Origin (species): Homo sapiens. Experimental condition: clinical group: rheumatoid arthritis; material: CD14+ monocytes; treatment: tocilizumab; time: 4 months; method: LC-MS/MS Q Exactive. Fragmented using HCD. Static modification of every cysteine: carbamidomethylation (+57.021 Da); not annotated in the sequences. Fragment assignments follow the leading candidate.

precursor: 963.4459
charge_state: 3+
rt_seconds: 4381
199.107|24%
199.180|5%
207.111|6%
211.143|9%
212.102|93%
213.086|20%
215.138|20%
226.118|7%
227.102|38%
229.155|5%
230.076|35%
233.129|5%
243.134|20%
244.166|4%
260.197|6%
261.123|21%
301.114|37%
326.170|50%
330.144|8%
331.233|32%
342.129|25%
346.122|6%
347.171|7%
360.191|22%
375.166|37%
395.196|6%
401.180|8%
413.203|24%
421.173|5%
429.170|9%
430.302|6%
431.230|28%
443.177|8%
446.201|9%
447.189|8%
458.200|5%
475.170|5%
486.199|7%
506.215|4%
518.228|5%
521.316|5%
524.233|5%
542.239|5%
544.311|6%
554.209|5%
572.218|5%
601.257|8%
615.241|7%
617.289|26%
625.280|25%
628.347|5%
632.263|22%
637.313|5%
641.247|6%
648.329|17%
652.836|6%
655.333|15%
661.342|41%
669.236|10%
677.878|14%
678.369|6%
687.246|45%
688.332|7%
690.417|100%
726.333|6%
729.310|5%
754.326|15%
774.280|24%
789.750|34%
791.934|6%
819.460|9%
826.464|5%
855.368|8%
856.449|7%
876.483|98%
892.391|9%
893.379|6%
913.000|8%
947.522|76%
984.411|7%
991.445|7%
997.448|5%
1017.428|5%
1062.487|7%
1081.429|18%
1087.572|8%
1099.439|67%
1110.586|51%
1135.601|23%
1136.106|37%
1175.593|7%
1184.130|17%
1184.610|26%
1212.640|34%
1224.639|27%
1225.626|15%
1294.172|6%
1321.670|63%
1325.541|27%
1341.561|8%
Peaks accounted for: y(2) +IK at 260.197, y(3) +A at 331.233, y(4) +V at 430.302, y(6) +PY at 690.417, y(7) +E at 819.460, y(8) +G at 876.483, y(9) +A at 947.522, y(10) +Y at 1110.586, y(11) +N at 1224.639, y(12) +P at 1321.670, y(12)^2+ at 661.342, b(2) +LE at 243.134, b(6) at 655.333, b(12) at 1341.561, y(12)-17^2+ at 652.836, b(6)-18 at 637.313, a(2) at 215.138, int(PLD) at 326.170, int(PDE) at 342.129, int(DET) at 346.122, int(PYV) at 360.191, int(PNY) at 375.166, int(PLDS) at 413.203, int(YAGE) at 421.173, int(PYVA) at 431.230, int(PDET) at 443.177, int(PNYA) at 446.201, int(GEPY) at 447.189, int(DETE) at 475.170, int(PYVAI) at 544.311, int(PDETE) at 572.218, int(PEPNY) at 601.257, int(PLDSPD) at 625.280, int(PNYAGE) at 632.263, int(PDETED) at 687.246
Leading candidate: LEPLDSPDETEDPEPNYAGEPYVAIK
Estimated confidence: very strong
Error: -4.4 ppm
Backbone bonds with an ion: 13 of 25
Neutral mass: 2887.316 Da
Order not shown by the fragments: L1-E2, P3-S6, P7-D12, P13-E14, P21-Y22, I25-K26